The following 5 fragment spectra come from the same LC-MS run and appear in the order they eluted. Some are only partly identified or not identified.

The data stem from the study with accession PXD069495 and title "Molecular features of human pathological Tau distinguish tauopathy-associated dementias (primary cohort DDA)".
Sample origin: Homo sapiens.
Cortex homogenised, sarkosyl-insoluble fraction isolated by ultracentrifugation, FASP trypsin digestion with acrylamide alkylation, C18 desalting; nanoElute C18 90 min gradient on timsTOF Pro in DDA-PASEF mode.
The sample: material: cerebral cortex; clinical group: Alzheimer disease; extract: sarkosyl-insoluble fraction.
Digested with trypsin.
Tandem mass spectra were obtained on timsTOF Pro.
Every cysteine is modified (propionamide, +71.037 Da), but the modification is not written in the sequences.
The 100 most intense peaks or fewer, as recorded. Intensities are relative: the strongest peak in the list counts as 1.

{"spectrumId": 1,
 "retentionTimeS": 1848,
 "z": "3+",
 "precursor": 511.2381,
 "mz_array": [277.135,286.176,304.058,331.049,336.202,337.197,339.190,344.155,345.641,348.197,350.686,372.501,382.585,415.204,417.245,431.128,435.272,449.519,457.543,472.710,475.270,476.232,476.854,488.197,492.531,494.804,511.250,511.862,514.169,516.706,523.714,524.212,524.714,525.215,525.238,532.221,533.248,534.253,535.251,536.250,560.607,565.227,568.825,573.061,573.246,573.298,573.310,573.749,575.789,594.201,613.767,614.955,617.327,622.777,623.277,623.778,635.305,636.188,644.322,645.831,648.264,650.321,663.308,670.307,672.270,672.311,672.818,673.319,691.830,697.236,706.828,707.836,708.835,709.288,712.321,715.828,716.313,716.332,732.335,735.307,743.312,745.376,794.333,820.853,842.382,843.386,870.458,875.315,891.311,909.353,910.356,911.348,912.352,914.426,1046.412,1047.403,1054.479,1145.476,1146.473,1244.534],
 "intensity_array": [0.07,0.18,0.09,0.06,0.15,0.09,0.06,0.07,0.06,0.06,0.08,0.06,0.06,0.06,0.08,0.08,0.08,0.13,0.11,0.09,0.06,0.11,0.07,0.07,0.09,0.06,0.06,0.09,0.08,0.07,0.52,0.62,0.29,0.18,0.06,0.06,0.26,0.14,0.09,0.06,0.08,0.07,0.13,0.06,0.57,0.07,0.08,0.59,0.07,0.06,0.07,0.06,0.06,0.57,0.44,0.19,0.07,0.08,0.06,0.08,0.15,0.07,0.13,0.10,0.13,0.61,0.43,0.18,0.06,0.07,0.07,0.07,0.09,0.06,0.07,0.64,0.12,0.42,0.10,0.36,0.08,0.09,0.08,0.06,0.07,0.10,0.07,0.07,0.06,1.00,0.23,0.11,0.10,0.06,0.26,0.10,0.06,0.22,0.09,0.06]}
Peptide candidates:
1. TSVVVHCSDGWDR (prob. 99%)
Theoretical neutral mass: 1530.6885 Da | Precursor error: +2.6 ppm | Backbone bonds with an ion: 10 of 12
Ions assigned: 476.232: y3 | 533.248: y4 | 648.264: y5 | 735.307: y6 | 909.353: y7 | 1046.412: y8 | 523.714: y8++ | 1145.476: y9 | 573.246: y9++ | 1244.534: y10 | 622.777: y10++ | 672.311: y11++ | 715.828: y12++ | 613.767: y10-H2O++ | 663.308: y11-H2O++ | 706.828: y12-H2O++ | 286.176: SVV internal | 336.202: VVH internal | 435.272: VVVH internal | 514.169: HCSD internal | 524.212: y8++ iso1 | 524.714: y8++ iso2 | 525.215: y8++ iso3 | 534.253: y4 iso1 | 535.251: y4 iso2 | 536.250: y4 iso3 | 573.749: y9++ iso1 | 623.277: y10++ iso1 | 623.778: y10++ iso2 | 672.818: y11++ iso1 | 673.319: y11++ iso2 | 716.332: y12++ iso1 | 910.356: y7 iso1 | 1146.473: y9 iso1

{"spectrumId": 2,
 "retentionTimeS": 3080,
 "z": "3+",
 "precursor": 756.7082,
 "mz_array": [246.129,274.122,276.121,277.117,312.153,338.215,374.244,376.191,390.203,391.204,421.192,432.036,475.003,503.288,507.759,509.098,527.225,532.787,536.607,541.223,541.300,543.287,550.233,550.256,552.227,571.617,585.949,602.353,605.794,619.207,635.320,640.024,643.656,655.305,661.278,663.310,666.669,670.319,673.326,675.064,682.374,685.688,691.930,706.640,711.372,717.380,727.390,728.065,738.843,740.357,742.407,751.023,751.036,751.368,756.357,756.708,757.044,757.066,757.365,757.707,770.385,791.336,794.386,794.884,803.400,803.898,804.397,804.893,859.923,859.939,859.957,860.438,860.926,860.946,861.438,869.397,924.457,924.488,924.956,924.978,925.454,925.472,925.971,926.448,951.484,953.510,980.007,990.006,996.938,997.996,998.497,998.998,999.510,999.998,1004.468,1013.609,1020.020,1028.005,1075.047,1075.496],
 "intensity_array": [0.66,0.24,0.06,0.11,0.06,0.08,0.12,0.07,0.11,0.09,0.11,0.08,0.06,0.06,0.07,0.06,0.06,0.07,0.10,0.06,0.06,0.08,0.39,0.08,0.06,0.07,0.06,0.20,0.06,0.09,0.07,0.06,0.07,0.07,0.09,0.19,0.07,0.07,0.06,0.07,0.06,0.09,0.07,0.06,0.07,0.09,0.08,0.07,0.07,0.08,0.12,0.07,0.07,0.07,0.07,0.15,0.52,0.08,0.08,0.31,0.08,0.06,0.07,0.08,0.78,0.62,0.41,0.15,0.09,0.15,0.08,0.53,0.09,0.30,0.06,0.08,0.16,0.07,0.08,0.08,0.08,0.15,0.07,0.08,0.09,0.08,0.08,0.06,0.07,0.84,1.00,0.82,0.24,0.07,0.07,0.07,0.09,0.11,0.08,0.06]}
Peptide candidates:
1. CVFELPAENDKPHDVEINK (prob. 99%)
Theoretical neutral mass: 2267.0892 Da | Precursor error: +6.0 ppm | Backbone bonds with an ion: 10 of 18
Ions assigned: 374.244: y3 | 503.288: y4 | 602.353: y5 | 717.380: y6 | 951.484: y8 | 803.400: y14++ | 859.939: y15++ | 924.457: y16++ | 997.996: y17++ | 274.122: b2 | 421.192: b3 | 550.233: b4 | 663.310: b5 | 1004.468: b17++ | 794.386: y14-H2O++ | 794.884: y14-NH3++ | 246.129: a2 | 635.320: a5 | 751.023: p-NH3+++ | 756.708: p+++ | 277.117: FE internal | 390.203: FEL internal | 655.305: PAENDK internal | 803.898: y14++ iso1 | 804.397: y14++ iso2 | 804.893: y14++ iso3 | 924.956: y16++ iso1 | 925.454: y16++ iso2 | 998.497: y17++ iso1 | 998.998: y17++ iso2

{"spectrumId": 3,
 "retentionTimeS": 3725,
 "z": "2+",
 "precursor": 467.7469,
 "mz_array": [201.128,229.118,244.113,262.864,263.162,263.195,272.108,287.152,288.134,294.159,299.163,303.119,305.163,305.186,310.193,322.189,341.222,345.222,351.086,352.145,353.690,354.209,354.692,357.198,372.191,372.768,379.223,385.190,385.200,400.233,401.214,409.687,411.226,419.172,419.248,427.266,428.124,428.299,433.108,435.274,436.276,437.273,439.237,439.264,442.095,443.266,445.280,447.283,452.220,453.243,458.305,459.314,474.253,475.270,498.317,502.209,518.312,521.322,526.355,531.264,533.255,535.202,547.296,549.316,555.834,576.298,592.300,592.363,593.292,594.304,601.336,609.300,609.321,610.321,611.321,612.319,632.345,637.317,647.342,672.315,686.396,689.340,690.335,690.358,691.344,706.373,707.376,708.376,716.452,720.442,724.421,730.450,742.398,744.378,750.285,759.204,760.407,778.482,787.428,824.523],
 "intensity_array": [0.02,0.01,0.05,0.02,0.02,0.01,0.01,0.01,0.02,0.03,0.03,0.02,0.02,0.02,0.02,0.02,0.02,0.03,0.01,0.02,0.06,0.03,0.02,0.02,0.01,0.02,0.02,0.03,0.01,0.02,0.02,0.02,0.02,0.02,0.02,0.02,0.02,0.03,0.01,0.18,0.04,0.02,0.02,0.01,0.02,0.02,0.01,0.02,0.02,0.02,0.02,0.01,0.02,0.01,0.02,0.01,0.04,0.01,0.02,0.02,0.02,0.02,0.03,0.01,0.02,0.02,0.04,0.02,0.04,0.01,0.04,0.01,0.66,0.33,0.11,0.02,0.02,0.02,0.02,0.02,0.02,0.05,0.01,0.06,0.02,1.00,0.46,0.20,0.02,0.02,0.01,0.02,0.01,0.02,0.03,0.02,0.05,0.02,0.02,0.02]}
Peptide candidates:
1. DIPCIFR (prob. 65%)
Ions assigned: 322.189: y2 | 435.274: y3 | 609.321: y4 | 305.163: y4++ | 706.373: y5 | 353.690: y5++ | 229.118: b2 | 592.300: y4-NH3 | 689.340: y5-NH3 | 201.128: a2 | 244.113: PC-CO internal | 272.108: PC internal | 385.190: IPC internal | 436.276: y3 iso1 | 610.321: y4 iso1 | 611.321: y4 iso2 | 612.319: y4 iso3 | 707.376: y5 iso1 | 708.376: y5 iso2

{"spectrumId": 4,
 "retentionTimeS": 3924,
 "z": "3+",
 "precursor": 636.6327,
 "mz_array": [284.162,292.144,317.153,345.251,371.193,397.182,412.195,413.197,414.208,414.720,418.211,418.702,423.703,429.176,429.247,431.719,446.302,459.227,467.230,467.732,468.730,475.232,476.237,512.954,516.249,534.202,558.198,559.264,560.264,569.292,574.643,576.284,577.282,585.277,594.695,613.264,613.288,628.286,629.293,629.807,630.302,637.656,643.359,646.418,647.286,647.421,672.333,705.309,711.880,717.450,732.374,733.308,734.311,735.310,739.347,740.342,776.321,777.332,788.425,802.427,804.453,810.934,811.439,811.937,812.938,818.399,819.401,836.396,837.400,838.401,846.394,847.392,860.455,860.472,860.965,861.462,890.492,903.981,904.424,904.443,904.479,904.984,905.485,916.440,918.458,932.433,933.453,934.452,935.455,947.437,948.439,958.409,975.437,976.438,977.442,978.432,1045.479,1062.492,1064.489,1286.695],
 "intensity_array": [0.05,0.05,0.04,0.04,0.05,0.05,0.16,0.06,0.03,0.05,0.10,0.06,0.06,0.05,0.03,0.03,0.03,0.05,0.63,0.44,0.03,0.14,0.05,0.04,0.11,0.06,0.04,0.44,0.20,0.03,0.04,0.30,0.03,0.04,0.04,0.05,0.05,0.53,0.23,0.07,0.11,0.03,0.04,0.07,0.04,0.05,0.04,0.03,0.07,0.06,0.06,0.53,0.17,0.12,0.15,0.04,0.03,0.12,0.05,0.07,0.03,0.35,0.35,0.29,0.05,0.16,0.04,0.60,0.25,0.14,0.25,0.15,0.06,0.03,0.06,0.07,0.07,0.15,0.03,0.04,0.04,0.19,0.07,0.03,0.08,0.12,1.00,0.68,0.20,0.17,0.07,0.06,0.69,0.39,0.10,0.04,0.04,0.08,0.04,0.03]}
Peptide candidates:
1. NCLGTSEAQSNLSGGENR (prob. 85%)
Theoretical neutral mass: 1906.8439 Da | Precursor error: +16.9 ppm | Backbone bonds with an ion: 5 of 17
Ions assigned: 418.211: y3 | 475.232: y4 | 732.374: y7 | 933.453: y9 | 467.230: y9++ | 647.286: b6 | 975.437: b9 | 958.409: b9-NH3 | 947.437: a9 | 467.732: y9++ iso1 | 476.237: y4 iso1 | 934.452: y9 iso1 | 935.455: y9 iso2 | 948.439: a9 iso1 | 976.438: b9 iso1 | 977.442: b9 iso2

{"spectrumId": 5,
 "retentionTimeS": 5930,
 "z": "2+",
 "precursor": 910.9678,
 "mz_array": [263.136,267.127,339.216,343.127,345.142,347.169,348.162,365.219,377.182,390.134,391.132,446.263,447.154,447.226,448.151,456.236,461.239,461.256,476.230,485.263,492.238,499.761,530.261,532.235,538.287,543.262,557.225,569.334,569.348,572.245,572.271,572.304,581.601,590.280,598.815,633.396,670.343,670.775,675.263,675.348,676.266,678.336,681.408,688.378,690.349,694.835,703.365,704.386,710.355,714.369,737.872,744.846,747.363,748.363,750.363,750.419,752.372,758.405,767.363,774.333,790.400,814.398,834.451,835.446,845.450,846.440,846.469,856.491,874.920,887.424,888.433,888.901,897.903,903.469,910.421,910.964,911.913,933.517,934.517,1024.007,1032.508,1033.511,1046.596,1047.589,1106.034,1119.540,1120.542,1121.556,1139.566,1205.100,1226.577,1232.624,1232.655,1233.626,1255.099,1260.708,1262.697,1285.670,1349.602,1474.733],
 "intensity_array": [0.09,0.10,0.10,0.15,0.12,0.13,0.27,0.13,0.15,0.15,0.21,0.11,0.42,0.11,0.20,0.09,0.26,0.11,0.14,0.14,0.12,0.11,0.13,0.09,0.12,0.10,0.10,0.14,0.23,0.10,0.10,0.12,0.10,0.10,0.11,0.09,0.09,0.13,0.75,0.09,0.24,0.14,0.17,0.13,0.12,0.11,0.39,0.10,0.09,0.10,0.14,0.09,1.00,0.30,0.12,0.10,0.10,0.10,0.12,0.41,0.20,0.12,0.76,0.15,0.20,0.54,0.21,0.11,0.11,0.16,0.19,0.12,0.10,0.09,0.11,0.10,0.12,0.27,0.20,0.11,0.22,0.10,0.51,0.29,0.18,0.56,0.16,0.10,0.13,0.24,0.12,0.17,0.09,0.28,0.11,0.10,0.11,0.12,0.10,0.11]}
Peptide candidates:
1. AFELELSWVGELTNGR (prob. 90%)
Theoretical neutral mass: 1819.9105 Da | Precursor error: +5.8 ppm | Backbone bonds with an ion: 7 of 15
Ions assigned: 447.226: y4 | 845.450: y8 | 348.162: b3 | 461.239: b4 | 590.280: b5 | 703.365: b6 | 790.400: b7 | 572.271: b5-H2O | 910.964: p++